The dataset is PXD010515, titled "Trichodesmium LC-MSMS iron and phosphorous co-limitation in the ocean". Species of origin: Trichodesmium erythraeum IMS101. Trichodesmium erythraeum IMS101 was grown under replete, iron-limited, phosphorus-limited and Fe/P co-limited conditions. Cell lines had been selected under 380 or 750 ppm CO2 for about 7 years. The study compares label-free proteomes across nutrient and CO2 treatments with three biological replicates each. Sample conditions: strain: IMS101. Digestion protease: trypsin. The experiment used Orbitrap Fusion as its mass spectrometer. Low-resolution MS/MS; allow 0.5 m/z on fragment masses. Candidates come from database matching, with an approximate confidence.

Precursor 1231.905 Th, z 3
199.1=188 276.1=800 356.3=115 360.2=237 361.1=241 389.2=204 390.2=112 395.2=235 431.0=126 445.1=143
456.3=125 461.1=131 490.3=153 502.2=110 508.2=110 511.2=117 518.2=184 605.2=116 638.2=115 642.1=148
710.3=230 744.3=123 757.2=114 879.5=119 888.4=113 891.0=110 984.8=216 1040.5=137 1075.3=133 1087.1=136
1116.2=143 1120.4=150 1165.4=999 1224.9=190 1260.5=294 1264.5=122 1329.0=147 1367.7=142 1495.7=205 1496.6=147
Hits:
1. GAFLIESQYIEDASVDSGTSKPNNTDEDSEVTFK [0.60]
2. something unlisted [0.40]
Neutral mass: 3692.693 Da
Assigned peaks: b3 = 276.1; b4 = 389.2; y3 = 395.2; b5 = 502.2; y6 = 710.3; y21-NH3^2 or y21-H2O^2 = 1120.4; y13 = 1495.7; y13 iso1 = 1496.6